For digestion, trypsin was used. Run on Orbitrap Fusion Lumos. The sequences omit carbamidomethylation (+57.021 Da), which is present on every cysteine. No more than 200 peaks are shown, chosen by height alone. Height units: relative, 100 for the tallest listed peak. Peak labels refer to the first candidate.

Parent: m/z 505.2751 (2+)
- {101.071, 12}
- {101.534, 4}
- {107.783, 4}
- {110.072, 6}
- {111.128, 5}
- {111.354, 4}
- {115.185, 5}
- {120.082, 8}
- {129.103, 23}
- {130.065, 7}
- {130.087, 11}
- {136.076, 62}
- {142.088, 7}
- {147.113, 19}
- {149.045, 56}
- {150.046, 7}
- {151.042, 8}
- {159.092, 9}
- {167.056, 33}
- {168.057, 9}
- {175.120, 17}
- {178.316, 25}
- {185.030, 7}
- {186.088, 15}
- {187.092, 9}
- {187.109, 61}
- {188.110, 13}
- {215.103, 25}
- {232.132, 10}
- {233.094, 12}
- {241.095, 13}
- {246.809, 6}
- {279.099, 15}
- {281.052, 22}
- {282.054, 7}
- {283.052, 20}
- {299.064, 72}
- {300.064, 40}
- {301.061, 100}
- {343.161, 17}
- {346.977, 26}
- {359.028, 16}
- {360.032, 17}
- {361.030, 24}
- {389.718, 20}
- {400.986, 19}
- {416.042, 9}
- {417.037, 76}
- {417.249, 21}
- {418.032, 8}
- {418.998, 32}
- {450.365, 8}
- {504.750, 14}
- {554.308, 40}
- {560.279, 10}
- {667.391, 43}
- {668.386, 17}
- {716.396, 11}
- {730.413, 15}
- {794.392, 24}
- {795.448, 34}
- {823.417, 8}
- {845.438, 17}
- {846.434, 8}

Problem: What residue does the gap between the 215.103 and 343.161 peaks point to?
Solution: A gap of 128.058 fits glutamine (Q), residue mass 128.059.

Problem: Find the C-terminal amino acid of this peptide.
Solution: Arginine (R).

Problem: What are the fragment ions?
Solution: {"101.071": "immonium Q", "110.072": "immonium H", "175.120": "y1", "187.109": "a2", "188.110": "a2 M+1", "215.103": "b2", "343.161": "b3", "389.718": "y6-NH3++", "417.249": "y3", "554.308": "y4", "667.391": "y5", "795.448": "y6"}

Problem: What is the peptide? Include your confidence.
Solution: DVQLHLER 99%